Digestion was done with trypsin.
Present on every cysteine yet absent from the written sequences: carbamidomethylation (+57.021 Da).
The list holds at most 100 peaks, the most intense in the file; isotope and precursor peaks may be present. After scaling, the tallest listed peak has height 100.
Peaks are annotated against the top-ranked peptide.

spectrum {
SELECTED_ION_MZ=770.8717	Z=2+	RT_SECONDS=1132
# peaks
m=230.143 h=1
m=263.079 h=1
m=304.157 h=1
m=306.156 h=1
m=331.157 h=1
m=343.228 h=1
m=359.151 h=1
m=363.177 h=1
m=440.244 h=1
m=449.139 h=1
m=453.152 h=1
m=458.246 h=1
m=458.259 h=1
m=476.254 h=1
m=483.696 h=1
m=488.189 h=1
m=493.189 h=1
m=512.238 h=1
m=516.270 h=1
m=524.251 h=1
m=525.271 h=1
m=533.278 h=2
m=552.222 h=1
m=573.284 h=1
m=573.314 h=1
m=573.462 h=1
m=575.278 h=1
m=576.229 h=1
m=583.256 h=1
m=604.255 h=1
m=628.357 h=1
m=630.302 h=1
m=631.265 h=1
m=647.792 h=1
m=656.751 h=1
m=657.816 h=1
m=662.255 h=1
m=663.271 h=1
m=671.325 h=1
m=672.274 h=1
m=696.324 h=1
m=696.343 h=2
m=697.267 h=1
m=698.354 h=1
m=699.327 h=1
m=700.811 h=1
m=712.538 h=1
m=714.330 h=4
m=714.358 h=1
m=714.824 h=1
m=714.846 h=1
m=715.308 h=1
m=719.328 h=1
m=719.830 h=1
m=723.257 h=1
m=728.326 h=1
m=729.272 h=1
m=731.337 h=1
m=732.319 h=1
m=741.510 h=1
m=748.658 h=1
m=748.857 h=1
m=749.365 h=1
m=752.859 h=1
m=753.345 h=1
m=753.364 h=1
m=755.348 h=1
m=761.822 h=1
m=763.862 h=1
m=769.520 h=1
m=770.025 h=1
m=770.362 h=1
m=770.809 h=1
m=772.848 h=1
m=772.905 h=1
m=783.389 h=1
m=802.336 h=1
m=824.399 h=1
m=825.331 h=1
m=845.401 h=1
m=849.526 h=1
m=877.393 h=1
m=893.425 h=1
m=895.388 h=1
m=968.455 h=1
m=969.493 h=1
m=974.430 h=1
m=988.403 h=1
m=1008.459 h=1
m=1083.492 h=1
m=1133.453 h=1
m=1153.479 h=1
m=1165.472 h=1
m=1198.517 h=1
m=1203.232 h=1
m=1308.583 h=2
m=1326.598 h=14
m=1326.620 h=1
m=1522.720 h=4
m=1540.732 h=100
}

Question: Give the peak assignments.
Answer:
| m/z | ion |
|---|---|
| 306.156 | y2 +MR |
| 363.177 | y3 +G |
| 533.278 | y5 +GL |
| 696.343 | y6 +Y |
| 824.399 | y7 +Q |
| 968.455 | y9 +GS |
| 1083.492 | y10 +D |
| 1198.517 | y11 +D |
| 1326.598 | y12 +K |
| 714.330 | y13++ +T |
| 343.228 | b3 +LTK |
| 458.259 | b4 +D |
| 573.284 | b5 +D |
| 630.302 | b6 +G |
| 845.401 | b8 +SQ |
| 1008.459 | b9 +Y |
| 893.425 | y8-H2O |
| 1308.583 | y12-H2O |
| 440.244 | b4-H2O |
| 699.327 | b7-H2O |
| 1540.732 | prec |
| 359.151 | internal KDD |

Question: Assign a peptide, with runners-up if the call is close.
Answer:
* LTKDDGSQYGLGMR | near certain, 99%

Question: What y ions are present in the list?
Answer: y2, y3, y5, y6, y7, y9, y10, y11, y12 and y13.